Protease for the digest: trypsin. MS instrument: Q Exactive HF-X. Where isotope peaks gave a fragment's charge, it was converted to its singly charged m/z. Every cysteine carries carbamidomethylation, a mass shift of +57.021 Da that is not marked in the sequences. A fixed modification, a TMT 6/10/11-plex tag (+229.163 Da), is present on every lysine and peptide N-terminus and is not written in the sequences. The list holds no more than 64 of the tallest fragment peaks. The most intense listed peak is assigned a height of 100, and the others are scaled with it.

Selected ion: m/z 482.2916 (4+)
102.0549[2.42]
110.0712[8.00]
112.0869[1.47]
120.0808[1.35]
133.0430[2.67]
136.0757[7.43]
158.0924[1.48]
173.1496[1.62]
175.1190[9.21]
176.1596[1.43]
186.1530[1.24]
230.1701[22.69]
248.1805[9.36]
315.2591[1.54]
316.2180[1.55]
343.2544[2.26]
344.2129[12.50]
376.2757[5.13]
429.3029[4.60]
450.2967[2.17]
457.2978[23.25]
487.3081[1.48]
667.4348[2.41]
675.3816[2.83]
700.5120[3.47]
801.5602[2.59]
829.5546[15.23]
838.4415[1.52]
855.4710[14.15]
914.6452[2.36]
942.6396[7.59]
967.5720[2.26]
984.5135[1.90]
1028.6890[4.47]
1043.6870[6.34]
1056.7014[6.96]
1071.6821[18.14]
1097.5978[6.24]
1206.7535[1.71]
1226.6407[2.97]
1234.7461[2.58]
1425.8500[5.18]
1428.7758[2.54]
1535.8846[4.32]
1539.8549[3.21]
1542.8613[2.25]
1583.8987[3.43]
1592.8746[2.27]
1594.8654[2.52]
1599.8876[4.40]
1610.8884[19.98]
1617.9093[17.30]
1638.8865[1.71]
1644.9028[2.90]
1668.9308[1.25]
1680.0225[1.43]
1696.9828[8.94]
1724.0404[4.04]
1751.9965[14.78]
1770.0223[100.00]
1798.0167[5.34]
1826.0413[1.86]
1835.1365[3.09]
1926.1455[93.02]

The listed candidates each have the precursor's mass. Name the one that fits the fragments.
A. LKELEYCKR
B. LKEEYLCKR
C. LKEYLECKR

A, i.e. LKELEYCKR.

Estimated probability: 0.99
Annotated peaks: 175.1190 y1 +R, 855.4710 y4 +YCK, 984.5135 y5 +E, 1097.5978 y6 +L, 1226.6407 y7 +E, 1583.8987 y8 +K, 343.2544 b1 +L, 700.5120 b2 +K, 829.5546 b3 +E, 942.6396 b4 +L, 1071.6821 b5 +E, 1234.7461 b6 +Y, 158.0924 y1-NH3, 675.3816 y3-NH3, 838.4415 y4-NH3, 315.2591 a1, 801.5602 a3, 914.6452 a4, 1043.6870 a5, 1206.7535 a6, 1926.1455 precursor, 102.0549 imm E, 112.0869 imm R-NH3, 133.0430 imm C(cam), 136.0757 imm Y, 230.1701 tag ion